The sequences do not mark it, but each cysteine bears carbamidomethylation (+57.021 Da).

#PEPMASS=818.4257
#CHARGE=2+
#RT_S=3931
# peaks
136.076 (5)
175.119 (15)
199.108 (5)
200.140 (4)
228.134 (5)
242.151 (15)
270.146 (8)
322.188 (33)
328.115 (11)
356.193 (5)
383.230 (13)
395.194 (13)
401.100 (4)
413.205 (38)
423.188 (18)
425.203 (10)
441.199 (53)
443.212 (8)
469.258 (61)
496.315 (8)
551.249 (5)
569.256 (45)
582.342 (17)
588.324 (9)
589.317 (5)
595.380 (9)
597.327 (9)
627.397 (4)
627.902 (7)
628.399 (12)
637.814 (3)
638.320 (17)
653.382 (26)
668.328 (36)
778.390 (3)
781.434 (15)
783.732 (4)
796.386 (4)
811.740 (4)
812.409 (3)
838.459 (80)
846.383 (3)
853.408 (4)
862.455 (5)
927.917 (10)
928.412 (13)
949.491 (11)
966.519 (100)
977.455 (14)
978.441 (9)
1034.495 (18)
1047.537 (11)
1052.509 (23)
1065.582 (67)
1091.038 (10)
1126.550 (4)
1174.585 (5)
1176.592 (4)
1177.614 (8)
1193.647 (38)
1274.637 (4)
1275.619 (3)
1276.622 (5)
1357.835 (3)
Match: [Acetyl]-EGTIQVQGQALFFR
How sure: strong, 90%
PTMs: acetylation on the N-terminus | Molecular formula: C74H114N20O22 | Precursor error: -2.9 ppm | Matched intensity: 51% | From protein: Putative protein-lysine deacylase ABHD14B (ABHD14B, Q96IU4) | Position in protein: 9-22 | Observed mass: 1634.837 Da
Ions assigned: y(1)+ (175.119) | y(2)+ (322.188) | y(3)+ (469.258) | y(4)+ (582.342) | y(5)+ (653.382) | y(6)+ (781.434) | y(7)+ (838.459) | y(8)+ (966.519) | y(9)+ (1065.582) | y(10)+ (1193.647) | y(10)++ (597.327) | b(4)+ (443.212) | y(8)-NH3+ (949.491) | b(4)-H2O+ (425.203) | int. QV-CO (200.140) | int. QV (228.134) | int. IQ (242.151) | int. QVQ (356.193)

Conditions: Material from Homo sapiens was analysed. Cleavage enzyme: trypsin. The data were collected using HCD fragmentation.